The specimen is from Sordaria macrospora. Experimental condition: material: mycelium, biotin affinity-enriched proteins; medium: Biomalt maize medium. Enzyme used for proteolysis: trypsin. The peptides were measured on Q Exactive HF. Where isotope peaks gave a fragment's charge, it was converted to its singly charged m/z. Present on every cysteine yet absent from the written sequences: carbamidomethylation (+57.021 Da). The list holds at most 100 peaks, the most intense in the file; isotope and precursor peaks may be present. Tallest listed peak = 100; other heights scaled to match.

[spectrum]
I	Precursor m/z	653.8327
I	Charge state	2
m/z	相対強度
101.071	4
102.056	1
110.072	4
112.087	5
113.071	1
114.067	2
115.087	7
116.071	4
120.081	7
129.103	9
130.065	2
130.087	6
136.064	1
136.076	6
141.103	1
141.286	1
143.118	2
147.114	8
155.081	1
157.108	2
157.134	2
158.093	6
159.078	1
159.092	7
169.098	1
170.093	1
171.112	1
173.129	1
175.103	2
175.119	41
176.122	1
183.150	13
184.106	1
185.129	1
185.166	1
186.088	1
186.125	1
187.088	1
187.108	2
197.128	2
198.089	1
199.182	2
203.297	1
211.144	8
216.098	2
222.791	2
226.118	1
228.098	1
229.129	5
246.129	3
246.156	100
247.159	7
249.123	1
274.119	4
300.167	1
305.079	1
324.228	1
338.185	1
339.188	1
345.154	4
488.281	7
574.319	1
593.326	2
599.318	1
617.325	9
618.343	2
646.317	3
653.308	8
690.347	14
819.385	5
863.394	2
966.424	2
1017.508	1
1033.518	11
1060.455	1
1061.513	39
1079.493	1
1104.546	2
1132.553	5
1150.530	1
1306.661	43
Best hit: LPLTQDEIEAR plus a sodium ion in place of a proton (+21.982 Da), site not determined
Chance of being right: 90%
Measured neutral mass: 1305.651 Da
Annotated peaks: 101.071: Imm-Q, 102.056: Imm-E, 112.087: Imm-R-NH3, 157.108: y1-H2O, 158.093: y1-NH3, 175.119: y1, 176.122: y1 iso1, 183.150: a2, 211.144: b2, 229.129: y2-NH3, 246.156: y2, 247.159: y2 iso1, 324.228: b3, 488.281: y4, 599.318: y5-H2O, 617.325: y5, 690.347: b6, 819.385: b7, 966.424: y8-NH3, 1033.518: a9, 1061.513: b9, 1079.493: y9-NH3, 1132.553: b10, 1306.661: p